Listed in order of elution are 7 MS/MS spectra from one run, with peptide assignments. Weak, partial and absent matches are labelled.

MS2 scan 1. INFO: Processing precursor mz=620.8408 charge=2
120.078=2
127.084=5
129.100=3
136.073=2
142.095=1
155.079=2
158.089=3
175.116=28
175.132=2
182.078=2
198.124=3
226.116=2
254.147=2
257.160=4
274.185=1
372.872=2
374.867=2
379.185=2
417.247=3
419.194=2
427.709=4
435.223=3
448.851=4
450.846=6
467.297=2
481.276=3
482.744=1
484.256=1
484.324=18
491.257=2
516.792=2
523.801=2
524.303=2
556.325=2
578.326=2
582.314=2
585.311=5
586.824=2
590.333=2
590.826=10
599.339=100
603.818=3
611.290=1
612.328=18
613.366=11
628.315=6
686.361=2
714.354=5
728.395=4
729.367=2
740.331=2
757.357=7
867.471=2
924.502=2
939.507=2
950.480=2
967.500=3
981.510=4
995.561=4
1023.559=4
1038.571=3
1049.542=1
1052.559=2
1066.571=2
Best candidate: K[Carbamyl]ANRDEPLVR, probability 65%; or [Carbamyl]-KANRDEPLVR, probability 25%
Too few site-determining ions to place the modification firmly.
From protein: Dynein (PTSG_10104, F2UPH9)
Annotated peaks for the first candidate:
158.09	y1-NH3
175.12	y1
226.12	b2-NH3
257.16	y2-NH3
274.19	y2
379.19	b6^2
419.19	b7-NH3^2
427.71	b7^2
467.30	y4-NH3
484.26	b8^2
484.32	y4
491.26	y8-NH3^2
611.29	b5-NH3
612.33	prec-NH3^2
613.37	y5
628.32	b5
728.40	y6
729.37	a6
740.33	b6-NH3
757.36	b6
867.47	y7-NH3
950.48	b8-NH3
967.50	b8
981.51	y8-NH3
1038.57	a9
1049.54	b9-NH3
1052.56	y9-NH3
1066.57	b9

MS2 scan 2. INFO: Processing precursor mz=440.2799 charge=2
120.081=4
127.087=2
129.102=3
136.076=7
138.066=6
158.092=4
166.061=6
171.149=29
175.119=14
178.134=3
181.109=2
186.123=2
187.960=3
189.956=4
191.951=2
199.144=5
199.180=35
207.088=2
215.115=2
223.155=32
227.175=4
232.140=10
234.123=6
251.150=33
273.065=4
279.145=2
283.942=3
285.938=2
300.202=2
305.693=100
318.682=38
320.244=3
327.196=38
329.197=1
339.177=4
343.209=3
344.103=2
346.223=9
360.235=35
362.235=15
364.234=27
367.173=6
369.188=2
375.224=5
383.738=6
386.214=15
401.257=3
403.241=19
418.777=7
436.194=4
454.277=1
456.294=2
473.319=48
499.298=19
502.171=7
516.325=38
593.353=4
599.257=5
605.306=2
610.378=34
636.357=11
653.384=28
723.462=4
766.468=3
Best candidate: LLHIK[Carbamyl]GR, probability 85%
Intensity explained: 50%
Annotated peaks:
158.09	y1-NH3
175.12	y1
199.18	a2
215.12	y2-NH3
223.16	internal-LH-CO
227.18	b2
232.14	y2
251.15	internal-LH
318.68	y5-NH3^2
327.20	y5^2
346.22	b3-H2O
364.23	b3
375.22	y6-NH3^2
383.74	y6^2
386.21	y3-NH3
403.24	y3
499.30	y4-NH3
516.33	y4
636.36	y5-NH3
653.38	y5
766.47	y6

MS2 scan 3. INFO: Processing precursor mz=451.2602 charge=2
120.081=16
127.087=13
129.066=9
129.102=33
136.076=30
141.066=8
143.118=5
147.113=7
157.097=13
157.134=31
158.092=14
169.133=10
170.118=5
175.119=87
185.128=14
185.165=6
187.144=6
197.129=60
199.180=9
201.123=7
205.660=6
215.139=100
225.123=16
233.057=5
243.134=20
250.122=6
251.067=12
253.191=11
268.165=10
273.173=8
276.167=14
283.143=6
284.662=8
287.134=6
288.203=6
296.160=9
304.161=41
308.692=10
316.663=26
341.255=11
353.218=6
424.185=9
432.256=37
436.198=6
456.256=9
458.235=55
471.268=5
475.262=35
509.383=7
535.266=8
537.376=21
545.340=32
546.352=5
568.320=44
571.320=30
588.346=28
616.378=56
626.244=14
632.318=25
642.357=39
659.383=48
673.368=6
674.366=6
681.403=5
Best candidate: LEAEK[Carbamyl]LR, probability 45%; or IEAEK[Carbamyl]IR, probability 45%
Mass alone cannot separate the I and L versions.
Annotated peaks for the first candidate:
158.09	y1-NH3
175.12	y1
215.14	a2
225.12	b2-H2O
243.13	b2
288.20	y2
296.16	b3-H2O
571.32	y4-NH3
588.35	y4
642.36	y5-NH3
659.38	y5

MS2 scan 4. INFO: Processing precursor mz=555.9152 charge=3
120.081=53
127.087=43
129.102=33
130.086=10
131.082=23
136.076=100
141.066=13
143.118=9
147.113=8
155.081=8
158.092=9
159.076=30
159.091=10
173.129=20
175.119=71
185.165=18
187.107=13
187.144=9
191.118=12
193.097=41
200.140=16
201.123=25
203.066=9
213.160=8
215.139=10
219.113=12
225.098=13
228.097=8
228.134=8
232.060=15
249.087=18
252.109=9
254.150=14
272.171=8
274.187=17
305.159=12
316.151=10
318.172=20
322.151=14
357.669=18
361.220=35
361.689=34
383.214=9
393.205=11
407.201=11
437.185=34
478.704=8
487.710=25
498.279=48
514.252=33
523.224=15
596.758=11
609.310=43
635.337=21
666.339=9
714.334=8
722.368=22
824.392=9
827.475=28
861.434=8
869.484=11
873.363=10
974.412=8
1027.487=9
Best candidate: GTSDLFATC[+47.9847]SHHSVR, probability 40%
Annotated peaks:
120.08	imm(F)
131.08	a2
141.07	b2-H2O
158.09	y1-NH3
159.08	b2
175.12	y1
187.11	internal-SV
191.12	internal-FA-CO
203.07	internal-SD
219.11	internal-FA
225.10	internal-SH
228.10	b3-H2O
274.19	y2
316.15	internal-SDL
318.17	y5^2
361.22	y3
361.69	y6^2
437.19	y7^2
478.70	y8-H2O^2
487.71	y8^2
498.28	y4
523.22	y9^2
596.76	y10^2
635.34	y5
722.37	y6
873.36	y7
974.41	y8

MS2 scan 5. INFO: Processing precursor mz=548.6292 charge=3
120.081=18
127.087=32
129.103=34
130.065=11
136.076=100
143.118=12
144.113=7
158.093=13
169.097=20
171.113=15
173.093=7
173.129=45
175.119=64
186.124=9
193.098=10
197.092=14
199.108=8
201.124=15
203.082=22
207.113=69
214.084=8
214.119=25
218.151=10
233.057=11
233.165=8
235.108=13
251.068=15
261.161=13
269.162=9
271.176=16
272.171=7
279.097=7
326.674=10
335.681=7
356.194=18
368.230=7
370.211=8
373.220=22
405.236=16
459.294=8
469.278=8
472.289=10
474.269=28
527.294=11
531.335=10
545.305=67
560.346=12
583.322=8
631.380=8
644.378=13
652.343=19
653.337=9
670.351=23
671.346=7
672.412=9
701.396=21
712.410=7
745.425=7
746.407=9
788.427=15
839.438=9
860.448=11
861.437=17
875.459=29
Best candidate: TPK[Carbamyl]VNSVSSGVATPTR, probability 75%; or [Carbamyl]-TPKVNSVSSGVATPTR, probability 15%
Too few site-determining ions to place the modification firmly.
From protein: cystathionine gamma-lyase (PTSG_08968, F2ULU1)
Annotated peaks for the first candidate:
158.09	y1-NH3
171.11	a2
175.12	y1
199.11	b2
326.67	b6-H2O^2
335.68	b6^2
356.19	y3-NH3
368.23	internal-PK[Carbamyl]V
370.21	b3
373.22	y3
469.28	b4
474.27	y4
527.29	y5-H2O
545.31	y5
583.32	b5
644.38	y6
652.34	b6-H2O
670.35	b6
701.40	y7
788.43	y8
875.46	y9

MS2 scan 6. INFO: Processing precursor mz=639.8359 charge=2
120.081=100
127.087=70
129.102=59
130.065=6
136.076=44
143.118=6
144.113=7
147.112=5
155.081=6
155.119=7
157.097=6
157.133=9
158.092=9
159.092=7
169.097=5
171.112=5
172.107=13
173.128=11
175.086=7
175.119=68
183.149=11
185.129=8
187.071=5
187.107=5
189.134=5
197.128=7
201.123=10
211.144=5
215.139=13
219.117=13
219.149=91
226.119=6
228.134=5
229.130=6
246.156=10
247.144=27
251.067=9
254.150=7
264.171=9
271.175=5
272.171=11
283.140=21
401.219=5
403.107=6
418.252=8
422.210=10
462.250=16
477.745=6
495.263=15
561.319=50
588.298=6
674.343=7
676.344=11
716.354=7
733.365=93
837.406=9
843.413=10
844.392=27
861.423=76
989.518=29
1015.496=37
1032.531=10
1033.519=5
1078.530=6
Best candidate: [+43.0058]-FVKQGDVCIAR, probability 20%; or FVK[+43.0058]QGDVCIAR, probability 15%
Too few site-determining ions to place the modification firmly.
Annotated peaks for the first candidate:
120.08	imm(F)
157.13	internal-IA-CO
158.09	y1-NH3
175.12	y1
185.13	internal-IA
229.13	y2-NH3
246.16	y2
401.22	b3-NH3
422.21	y8-H2O^2
462.25	y4
495.26	y9^2
561.32	y5
676.34	y6
733.37	y7
843.41	y8-H2O
844.39	y8-NH3
861.42	y8
989.52	y9
1015.50	b9-H2O
1033.52	b9

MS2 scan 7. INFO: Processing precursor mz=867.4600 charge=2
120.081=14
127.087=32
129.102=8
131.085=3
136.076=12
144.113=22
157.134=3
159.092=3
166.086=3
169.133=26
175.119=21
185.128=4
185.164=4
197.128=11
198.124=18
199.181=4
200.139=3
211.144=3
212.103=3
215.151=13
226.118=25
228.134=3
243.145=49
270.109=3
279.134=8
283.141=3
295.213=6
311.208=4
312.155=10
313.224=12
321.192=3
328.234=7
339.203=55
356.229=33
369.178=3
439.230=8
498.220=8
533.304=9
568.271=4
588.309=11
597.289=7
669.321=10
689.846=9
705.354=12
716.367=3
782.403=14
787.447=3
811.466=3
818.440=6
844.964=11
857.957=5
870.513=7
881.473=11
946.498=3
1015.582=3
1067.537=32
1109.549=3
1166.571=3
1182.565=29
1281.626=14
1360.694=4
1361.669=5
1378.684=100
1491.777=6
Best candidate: K[Carbamyl]AIPVDGEVLTEYTR, probability 90%
Intensity explained: 72%
From protein: Calmodulin (PTSG_03268, F2U4P7)
Annotated peaks:
136.08	imm(Y)
144.11	a1
157.13	internal-AI-CO
169.13	internal-PV-CO
175.12	y1
185.13	internal-AI
197.13	internal-PV
211.14	internal-IP
215.15	a2
226.12	b2-NH3
243.15	b2
312.16	internal-PVD
328.23	a3
339.20	b3-NH3
356.23	b3
369.18	internal-PVDG
439.23	y3
498.22	internal-PVDGE
533.30	b10^2
568.27	y4
597.29	internal-PVDGEV
669.32	y5
689.85	y12^2
782.40	y6
881.47	y7
1067.54	y9
1182.57	y10
1281.63	y11
1361.67	y12-NH3
1378.68	y12
1491.78	y13

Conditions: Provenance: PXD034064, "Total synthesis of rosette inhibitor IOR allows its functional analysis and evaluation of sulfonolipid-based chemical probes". The study examines the function and protein binding partners of the bacterial sulfonolipid IOR-1A, an inhibitor of rosette formation in the choanoflagellate Salpingoeca rosetta. Synthetic photoaffinity IOR probes were applied to live cells or lysates of S. rosetta and of the bacteria Algoriphagus machipongonensis and Echinicola pacifica. After UV crosslinking, probe-bound proteins were enriched and identified by chemical proteomics. Peptides were produced with trypsin as the protease.